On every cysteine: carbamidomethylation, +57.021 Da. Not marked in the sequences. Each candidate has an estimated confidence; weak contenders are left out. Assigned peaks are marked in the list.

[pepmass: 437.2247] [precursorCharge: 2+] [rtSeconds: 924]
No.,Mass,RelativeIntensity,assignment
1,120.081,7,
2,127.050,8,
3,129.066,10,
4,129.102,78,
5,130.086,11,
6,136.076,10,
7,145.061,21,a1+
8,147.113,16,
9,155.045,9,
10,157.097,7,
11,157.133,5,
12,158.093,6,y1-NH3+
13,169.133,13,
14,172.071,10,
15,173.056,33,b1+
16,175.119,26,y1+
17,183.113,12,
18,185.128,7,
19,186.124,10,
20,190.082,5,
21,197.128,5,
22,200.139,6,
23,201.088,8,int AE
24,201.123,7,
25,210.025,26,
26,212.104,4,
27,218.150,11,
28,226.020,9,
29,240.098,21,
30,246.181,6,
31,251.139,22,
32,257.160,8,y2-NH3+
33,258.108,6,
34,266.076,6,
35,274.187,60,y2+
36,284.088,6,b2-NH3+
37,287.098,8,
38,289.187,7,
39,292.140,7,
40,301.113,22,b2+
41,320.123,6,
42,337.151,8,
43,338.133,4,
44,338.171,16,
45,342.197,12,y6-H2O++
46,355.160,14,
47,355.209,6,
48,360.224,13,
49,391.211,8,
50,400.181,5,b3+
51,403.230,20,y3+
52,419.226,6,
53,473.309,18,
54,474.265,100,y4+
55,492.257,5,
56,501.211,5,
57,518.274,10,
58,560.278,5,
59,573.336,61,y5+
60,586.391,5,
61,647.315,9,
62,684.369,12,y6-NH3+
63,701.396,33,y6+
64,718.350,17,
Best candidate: (+43.01)-EQVAEVR 90%
Mods: carbamylation on the N-terminus | Elemental formula: C35H60N12O14 | Calculated monoisotopic mass: 872.4352 Da | Precursor mass error: -0.4 ppm | Share of listed intensity explained: 45% | Cleavages seen: 6 of 6 | From protein: Apolipoprotein E (APOE, P02649) | Observed mass: 872.435 Da | Stretches of unproven order: none

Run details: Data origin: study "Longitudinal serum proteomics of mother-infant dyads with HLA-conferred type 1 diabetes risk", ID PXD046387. Sampled organism(s): Homo sapiens. Digestion protease: trypsin. Spectra were acquired by HCD fragmentation; the instrument was Q Exactive HF.